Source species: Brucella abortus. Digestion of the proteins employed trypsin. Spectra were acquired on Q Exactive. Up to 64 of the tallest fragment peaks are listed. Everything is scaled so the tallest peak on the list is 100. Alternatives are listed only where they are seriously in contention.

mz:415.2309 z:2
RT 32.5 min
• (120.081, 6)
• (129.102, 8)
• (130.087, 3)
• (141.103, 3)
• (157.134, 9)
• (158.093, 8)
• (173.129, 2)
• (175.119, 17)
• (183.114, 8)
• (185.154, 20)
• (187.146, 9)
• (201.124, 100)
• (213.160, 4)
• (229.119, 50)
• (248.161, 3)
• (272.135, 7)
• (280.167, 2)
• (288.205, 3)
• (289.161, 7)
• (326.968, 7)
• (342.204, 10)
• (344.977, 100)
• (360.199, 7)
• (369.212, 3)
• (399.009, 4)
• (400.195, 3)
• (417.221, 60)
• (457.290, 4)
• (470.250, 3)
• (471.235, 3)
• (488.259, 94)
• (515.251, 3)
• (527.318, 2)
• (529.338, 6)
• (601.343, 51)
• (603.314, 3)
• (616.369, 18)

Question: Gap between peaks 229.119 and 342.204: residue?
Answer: Observed difference: 113.085. Matching residue: leucine or isoleucine (L/I). Residue mass: 113.084.

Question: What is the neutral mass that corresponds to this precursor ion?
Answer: The calculation (m/z − 1.00728) × 2 returns 828.447 Da.

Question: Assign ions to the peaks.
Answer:
ion	m/z
a2	201.124
y6	488.259
y5	417.221
y7	601.343
b2	229.119
y1	175.119
b3	342.204
y1-NH3	158.093
y3-NH3	272.135
y4	360.199
y3	289.161
y5-NH3	400.195
y6-NH3	471.235

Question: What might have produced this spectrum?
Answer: DLLAGAGGR
Confidence: confident, 99%

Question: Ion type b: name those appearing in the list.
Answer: b2 and b3.

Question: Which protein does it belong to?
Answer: Uroporphyrin-III C-methyltransferase (BruAb2_0745, Q577N7), residues 82 to 90.

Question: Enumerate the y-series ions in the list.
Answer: y1, y3, y4, y5, y6 and y7.